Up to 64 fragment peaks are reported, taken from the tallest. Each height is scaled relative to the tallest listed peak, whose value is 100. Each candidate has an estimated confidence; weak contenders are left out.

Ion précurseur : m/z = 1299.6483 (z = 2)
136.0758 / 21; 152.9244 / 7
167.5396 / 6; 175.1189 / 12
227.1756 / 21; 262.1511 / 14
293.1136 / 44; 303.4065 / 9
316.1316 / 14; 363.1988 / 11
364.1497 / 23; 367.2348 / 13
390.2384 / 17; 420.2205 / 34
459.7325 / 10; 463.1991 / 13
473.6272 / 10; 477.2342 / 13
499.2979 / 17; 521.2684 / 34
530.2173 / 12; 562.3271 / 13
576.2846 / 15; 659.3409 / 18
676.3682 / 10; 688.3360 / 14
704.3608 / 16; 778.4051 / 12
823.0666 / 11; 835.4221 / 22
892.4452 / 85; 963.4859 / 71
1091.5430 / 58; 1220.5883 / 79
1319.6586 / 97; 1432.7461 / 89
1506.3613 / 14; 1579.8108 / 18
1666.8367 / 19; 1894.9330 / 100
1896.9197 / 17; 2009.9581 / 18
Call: LLYEANPMSFIVEQAGGGSITGTSR
Match confidence: 0.99
Molecular formula: C113H180N30O38S; Theoretical neutral mass: 2597.2796 Da; Precursor mass error: +1.0 ppm; Matched intensity: 84%; Bonds covered: 18 of 24; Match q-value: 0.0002; From protein: Fructose-1,6-bisphosphatase class 1 (fbp, A0A2K8UEU4); Residues the ladder does not order: E4-N6, P7-M8, G18-I20
Fragment assignments: y1 = 175.1189, y2 = 262.1511, y3 = 363.1988, y4 = 420.2205, y5 = 521.2684, y8 = 778.4051, y9 = 835.4221, y10 = 892.4452, y11 = 963.4859, y12 = 1091.5430, y13 = 1220.5883, y14 = 1319.6586, y15 = 1432.7461, y16 = 1579.8108, y17 = 1666.8367, y19 = 1894.9330, b2 = 227.1756, b3 = 390.2384, b6 = 704.3608, a6 = 676.3682, int(YE) = 293.1136, int(PMS) = 316.1316, int(YEA) = 364.1497, int(PMSF) = 463.1991, int(LYEA) = 477.2342, int(PMSFI) = 576.2846, imm(Y) = 136.0758

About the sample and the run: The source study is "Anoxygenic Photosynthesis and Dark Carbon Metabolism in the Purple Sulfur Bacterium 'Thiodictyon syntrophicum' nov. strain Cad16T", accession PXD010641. This sample is of Candidatus Thiodictyon syntrophicum str. Cad16 origin. Conditions of this sample: strain: Cad16T; genome: GCA_002813775.1; material: cells from in situ dialysis bag culture; medium: autotrophic Pfennig's medium II; setting: Lake Cadagno chemocline, in situ. Proteins were proteolysed with trypsin. The instrument was Q Exactive, and the fragmentation method was HCD.